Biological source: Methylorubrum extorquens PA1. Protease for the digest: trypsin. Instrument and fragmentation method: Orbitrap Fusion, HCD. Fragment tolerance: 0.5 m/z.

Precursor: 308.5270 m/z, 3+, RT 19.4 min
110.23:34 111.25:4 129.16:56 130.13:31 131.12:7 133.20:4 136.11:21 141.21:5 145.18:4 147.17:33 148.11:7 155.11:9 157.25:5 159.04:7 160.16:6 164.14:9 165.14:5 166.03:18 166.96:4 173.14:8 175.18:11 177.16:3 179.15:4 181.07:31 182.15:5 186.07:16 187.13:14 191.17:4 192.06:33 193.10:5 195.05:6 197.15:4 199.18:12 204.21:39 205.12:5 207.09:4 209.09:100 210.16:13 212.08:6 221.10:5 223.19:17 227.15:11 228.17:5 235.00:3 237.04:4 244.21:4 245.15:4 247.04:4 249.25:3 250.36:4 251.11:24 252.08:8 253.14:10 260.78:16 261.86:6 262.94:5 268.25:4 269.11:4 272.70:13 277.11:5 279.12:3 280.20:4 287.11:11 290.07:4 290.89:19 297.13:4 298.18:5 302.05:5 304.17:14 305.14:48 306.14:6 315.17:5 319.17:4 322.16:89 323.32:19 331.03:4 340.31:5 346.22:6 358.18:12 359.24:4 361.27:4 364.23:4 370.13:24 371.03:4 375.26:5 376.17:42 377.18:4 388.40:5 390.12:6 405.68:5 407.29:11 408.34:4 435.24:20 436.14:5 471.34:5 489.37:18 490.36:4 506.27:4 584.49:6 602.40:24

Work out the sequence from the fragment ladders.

Since the precursor at m/z 308.5270 has charge 3+, its neutral mass is 922.559 Da.

Reading the y ions from the C-terminus, with water plus a proton (19.018) as the start:
y1 147.17: +128.15 = K/Q
y2 204.21: +57.04 = G
y3 305.14: +100.93 = T
y4 376.17: +71.03 = A
y5 489.37: +113.20 = L/I
y6 602.40: +113.03 = L/I
Subtract the last y ion from the whole peptide (MH+): 321.17 = residues left unassigned

Starting from a proton (1.007), the b series reads from the N-terminus:
b ion 322.16: +321.15 = residues left unassigned
b ion 435.24: +113.08 = L/I

These singly charged ions give only part of the sequence: [321.15 Da]LLATG(K/Q). Mass does not tell L from I, so L stands for either.

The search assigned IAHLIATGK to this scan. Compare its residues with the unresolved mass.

321.15 = IAH (calculated 321.180)
Calculated mass 922.560 Da; observed 922.559 Da.

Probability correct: 99%
Peak assignments: 209.09 -> b4-H2O 2+, 322.16 -> b3, 129.16 -> y1-H2O, 305.14 -> y3, 376.17 -> y4, 204.21 -> y2, 110.23 -> H immonium, 147.17 -> y1, 370.13 -> y7 2+, 602.40 -> y6, 435.24 -> b4, 489.37 -> y5, 304.17 -> b3-H2O, 358.18 -> y4-H2O, 436.14 -> b4 13C, 377.18 -> y4 13C, 490.36 -> y5 13C